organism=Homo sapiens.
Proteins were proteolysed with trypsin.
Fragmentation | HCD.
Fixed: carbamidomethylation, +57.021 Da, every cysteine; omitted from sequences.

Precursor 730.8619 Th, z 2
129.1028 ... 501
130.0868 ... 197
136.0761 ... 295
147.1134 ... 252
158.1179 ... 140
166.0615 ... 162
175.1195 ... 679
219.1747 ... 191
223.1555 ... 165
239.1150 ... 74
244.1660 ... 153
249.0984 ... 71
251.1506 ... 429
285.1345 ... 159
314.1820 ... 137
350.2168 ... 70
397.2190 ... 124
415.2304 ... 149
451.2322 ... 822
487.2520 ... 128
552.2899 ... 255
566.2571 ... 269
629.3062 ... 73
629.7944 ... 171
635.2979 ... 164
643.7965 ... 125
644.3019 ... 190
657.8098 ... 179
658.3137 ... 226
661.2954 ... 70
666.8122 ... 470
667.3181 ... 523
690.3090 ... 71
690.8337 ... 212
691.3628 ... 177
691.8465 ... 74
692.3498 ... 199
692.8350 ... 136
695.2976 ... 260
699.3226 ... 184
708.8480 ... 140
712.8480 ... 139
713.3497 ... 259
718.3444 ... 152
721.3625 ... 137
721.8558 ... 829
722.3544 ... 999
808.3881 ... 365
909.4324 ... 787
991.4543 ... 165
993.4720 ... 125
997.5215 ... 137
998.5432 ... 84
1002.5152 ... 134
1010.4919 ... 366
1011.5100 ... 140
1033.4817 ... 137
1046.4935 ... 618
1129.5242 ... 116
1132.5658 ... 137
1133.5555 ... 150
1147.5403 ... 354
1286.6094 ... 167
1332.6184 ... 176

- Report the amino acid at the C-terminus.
  R = arginine.

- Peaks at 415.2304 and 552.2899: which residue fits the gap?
  The difference is 137.0595, which corresponds to histidine (H), residue mass 137.0589.

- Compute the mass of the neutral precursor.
  1459.709 Da, obtained as 2 × (m/z − 1.00728).

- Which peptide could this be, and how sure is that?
  KGQTHTLEDFQ(+0.98)R, 99%

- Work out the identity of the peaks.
  175.1195 (y1), 239.1150 (int TH), 314.1820 (b3), 397.2190 (b4-H2O), 415.2304 (b4), 451.2322 (y3), 552.2899 (b5), 566.2571 (y4), 629.7944 (y10-NH3++), 635.2979 (b11-NH3++), 657.8098 (y11-H2O++), 658.3137 (y11-H2O++ isotope), 666.8122 (y11++), 667.3181 (y11++ isotope), 695.2976 (y5), 721.8558 (parent-H2O++), 722.3544 (parent-NH3++), 808.3881 (y6), 909.4324 (y7), 993.4720 (b9-NH3), 1010.4919 (b9), 1046.4935 (y8), 1129.5242 (y9-H2O), 1147.5403 (y9), 1286.6094 (b11), 1332.6184 (y11)